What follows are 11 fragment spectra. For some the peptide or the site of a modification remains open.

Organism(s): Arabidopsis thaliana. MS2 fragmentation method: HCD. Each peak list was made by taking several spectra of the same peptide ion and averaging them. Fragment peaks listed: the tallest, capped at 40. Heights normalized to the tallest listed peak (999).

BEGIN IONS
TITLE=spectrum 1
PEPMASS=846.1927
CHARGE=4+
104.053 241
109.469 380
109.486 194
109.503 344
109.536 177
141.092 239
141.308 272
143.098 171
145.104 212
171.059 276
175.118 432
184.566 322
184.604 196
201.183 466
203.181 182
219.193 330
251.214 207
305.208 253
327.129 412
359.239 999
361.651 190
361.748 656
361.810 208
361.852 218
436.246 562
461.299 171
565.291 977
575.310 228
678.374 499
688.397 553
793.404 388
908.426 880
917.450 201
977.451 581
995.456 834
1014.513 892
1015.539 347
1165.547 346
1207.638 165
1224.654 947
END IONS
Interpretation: (itraq8)-MEIDDSIGMSGEGVK(itraq8)PLPNDITDALR, 99%
Intensity explained: 64%; Protein: Succinate dehydrogenase subunit 5, mitochondrial (SDH5, Q9SX77); Order not fixed by the main ion series: I7-G8, M9-K15, P16-L17, N19-D20, T22-D23, A24-L25
Annotated peaks:
175.118 y1
359.239 y3
575.310 y5
688.397 y6
917.450 y8
1014.513 y9
1224.654 y11
436.246 b1
565.291 b2
678.374 b3
793.404 b4
908.426 b5
995.456 b6
1165.547 b8
1207.638 y11-NH3
977.451 b6-H2O
327.129 internal PND
104.053 immonium M
305.208 cleaved tag

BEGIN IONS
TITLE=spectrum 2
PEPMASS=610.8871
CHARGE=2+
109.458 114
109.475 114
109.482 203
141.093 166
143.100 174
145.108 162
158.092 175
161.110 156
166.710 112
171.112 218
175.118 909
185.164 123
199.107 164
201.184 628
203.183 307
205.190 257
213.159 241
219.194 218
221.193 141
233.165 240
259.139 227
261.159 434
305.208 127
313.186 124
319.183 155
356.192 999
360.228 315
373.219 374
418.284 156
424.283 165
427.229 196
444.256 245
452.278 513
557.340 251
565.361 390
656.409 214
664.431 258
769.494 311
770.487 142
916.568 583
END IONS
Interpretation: (itraq8)-FLVLAPTR, 99%
Intensity explained: 57%; Protein: DEAD-box ATP-dependent RNA helicase 3, chloroplastic (RH3, Q8L7S8); Order not fixed by the main ion series: P6-T7
Annotated peaks:
175.118 y1
373.219 y3
444.256 y4
557.340 y5
656.409 y6
769.494 y7
452.278 b1
565.361 b2
664.431 b3
158.092 y1-NH3
259.139 y2-NH3
356.192 y3-NH3
427.229 y4-NH3
424.283 a1
171.112 internal PT-CO
185.164 internal LV-CO
199.107 internal PT
213.159 internal LV
305.208 cleaved tag
770.487 y7 13C

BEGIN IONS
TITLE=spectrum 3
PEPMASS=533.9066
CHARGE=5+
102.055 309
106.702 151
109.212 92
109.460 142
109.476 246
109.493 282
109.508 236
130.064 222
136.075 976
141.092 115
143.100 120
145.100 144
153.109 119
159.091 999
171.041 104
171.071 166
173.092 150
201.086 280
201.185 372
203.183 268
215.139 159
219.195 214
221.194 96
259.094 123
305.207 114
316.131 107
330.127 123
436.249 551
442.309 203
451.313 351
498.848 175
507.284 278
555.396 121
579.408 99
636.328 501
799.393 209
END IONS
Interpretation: (itraq8)-MAEYAEELWELLK(itraq8)K(itraq8), 99%
Intensity explained: 62%; Protein: Ferredoxin--NADP reductase, leaf isozyme 1, chloroplastic (LFNR1, Q9FKW6); Order not fixed by the main ion series: A5-E10
Annotated peaks:
451.313 y1
442.309 y2(2+)
498.848 y3(2+)
555.396 y4(2+)
436.249 b1
507.284 b2
636.328 b3
799.393 b4
173.092 internal AE-CO
201.086 internal AE
259.094 internal EE
316.131 internal WE
330.127 internal AEE
102.055 immonium E
136.075 immonium Y
159.091 immonium W
305.207 cleaved tag

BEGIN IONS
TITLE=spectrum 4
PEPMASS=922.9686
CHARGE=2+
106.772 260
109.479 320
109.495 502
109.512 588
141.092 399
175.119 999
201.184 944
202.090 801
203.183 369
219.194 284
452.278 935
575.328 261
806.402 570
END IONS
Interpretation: (itraq8)-FVNSGTEAC(cam)MGVLR, 90%
Intensity explained: 38%; Order not fixed by the main ion series: V2-E7, A8-C9, M10-L13
Annotated peaks:
175.119 y1
575.328 y5
806.402 y7
452.278 b1

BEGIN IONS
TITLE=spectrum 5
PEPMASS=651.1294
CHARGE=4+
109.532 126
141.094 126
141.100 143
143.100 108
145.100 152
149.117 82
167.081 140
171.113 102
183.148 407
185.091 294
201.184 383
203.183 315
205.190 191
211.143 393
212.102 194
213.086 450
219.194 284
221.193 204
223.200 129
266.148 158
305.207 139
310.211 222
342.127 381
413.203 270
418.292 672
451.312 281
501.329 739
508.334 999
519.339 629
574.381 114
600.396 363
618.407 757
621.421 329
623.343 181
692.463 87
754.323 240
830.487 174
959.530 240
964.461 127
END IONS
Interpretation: (itraq8)-LTVPDEPSVEPLVAASALGK(itraq8), 90%
Intensity explained: 73%; Protein: Arginine--tRNA ligase, chloroplastic/mitochondrial (EMB1027, O23247); Order not fixed by the main ion series: P4-D5, P7-S16
Annotated peaks:
451.312 y1
508.334 y2
621.421 y3
692.463 y4
418.292 b1
519.339 b2
618.407 b3
830.487 b5
959.530 b6
501.329 b2-H2O
600.396 b3-H2O
167.081 internal PS-H2O
171.113 internal VA
183.148 internal PL-CO
185.091 internal PS
211.143 internal PL
213.086 internal PD
310.211 internal PLV
342.127 internal PDE
413.203 internal TVPD
623.343 internal PSVEPL
305.207 cleaved tag

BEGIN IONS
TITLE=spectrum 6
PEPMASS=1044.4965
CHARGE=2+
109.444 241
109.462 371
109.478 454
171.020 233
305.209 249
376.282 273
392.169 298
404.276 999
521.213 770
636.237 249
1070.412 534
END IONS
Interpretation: (itraq8)-VISELGDSAFEDQ(deam)C(cam)GR, 90%
Intensity explained: 72%; Protein: Beta carbonic anhydrase 1, chloroplastic (BCA1, P27140); Order not fixed by the main ion series: I2-D7, S8-E11, C14-R16
Annotated peaks:
392.169 y3
521.213 y4
636.237 y5
1070.412 y9
404.276 b1
376.282 a1
305.209 cleaved tag

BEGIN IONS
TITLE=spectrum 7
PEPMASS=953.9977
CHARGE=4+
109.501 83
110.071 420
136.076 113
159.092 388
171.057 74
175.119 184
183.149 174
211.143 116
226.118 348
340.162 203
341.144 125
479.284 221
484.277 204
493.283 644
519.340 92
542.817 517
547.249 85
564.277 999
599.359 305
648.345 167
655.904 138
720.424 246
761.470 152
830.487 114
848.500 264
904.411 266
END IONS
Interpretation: (itraq8)-TILESHVILEYIDETWPQNPILPQDPYER, 90%
Intensity explained: 92%; Protein: Glutathione S-transferase U5 (GSTU5, P46421); Order not fixed by the main ion series: T1-I2, L3-E4, Y11-L22, P23-D25, P26-E28
Annotated peaks:
175.119 y1
564.277 y4
904.411 y7
519.340 b2
761.470 b4
848.500 b5
493.283 b6(2+)
542.817 b7(2+)
599.359 b8(2+)
655.904 b9(2+)
720.424 b10(2+)
547.249 y4-NH3
830.487 b5-H2O
484.277 b6-H2O(2+)
183.149 internal PI-CO
211.143 internal PI
226.118 internal PQ
340.162 internal PQN
341.144 internal PQD
110.071 immonium H
136.076 immonium Y
159.092 immonium W

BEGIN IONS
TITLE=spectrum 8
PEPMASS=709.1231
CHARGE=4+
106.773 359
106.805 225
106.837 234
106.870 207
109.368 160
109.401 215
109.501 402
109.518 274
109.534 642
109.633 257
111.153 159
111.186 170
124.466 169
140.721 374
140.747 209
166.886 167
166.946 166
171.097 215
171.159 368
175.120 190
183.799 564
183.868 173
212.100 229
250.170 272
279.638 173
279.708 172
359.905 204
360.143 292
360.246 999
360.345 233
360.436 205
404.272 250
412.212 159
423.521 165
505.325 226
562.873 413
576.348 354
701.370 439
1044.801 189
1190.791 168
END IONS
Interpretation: (itraq8)-VTAPGGISFEDGIENIDIGGPAMIR, 60%
Annotated peaks:
175.120 y1
701.370 y7
404.272 b1
505.325 b2
576.348 b3

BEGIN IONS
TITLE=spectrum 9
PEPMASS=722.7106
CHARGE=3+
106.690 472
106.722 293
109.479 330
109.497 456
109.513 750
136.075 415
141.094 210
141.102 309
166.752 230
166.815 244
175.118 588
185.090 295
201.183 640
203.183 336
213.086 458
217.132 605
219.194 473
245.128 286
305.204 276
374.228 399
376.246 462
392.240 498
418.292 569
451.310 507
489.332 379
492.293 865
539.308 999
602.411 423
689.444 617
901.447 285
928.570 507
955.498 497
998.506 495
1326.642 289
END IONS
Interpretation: (itraq8)-SFVTTDVNPFFDAFVR, 99%
Intensity explained: 29%; Protein: Leucine--tRNA ligase, cytoplasmic (At1g09620, F4I116); Order not fixed by the main ion series: V3-T5, V7-N8, F10-D12, A13-V15
Annotated peaks:
175.118 y1
492.293 y4
901.447 y7
998.506 y8
1326.642 y11
392.240 b1
539.308 b2
955.498 b6

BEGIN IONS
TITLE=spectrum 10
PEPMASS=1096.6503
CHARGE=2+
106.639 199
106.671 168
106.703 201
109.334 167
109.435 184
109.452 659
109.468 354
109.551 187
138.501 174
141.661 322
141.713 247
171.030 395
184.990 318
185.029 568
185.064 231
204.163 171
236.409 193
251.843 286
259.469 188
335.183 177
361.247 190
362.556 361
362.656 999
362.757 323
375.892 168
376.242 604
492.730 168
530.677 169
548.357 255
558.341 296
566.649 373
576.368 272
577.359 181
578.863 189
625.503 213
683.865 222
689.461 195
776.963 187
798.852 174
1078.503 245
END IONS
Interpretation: (itraq8)-ALSLPTGLGIVC(cam)ASPK(itraq8), 90%
Intensity explained: 15%; Protein: Serine--glyoxylate aminotransferase (AGT1, Q56YA5); Order not fixed by the main ion series: L2-S3, P5-S14, P15-K16
Annotated peaks:
548.357 y2
376.242 b1
576.368 b3
689.461 b4
558.341 b3-H2O

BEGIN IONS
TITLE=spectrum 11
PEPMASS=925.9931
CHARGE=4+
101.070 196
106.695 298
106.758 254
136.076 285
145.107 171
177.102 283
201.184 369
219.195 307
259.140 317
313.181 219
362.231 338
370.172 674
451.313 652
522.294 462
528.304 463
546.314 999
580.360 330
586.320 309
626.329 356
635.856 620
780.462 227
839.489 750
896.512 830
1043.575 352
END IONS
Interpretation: (itraq8)-GPSPPVGFQVAANYVAMVPSGQIFDSSLEK(itraq8), 90%
Intensity explained: 64%; Protein: Peptidyl-prolyl cis-trans isomerase FKBP16-3, chloroplastic (FKBP16-3, O22870); Order not fixed by the main ion series: P2-S3, P4-V6, Q9-S26, S27-L28
Annotated peaks:
451.313 y1
580.360 y2
780.462 y4
362.231 b1
546.314 b3
839.489 b6
896.512 b7
1043.575 b8
528.304 b3-H2O
370.172 internal PSGQ
626.329 internal PPVGFQ
101.070 immonium Q
136.076 immonium Y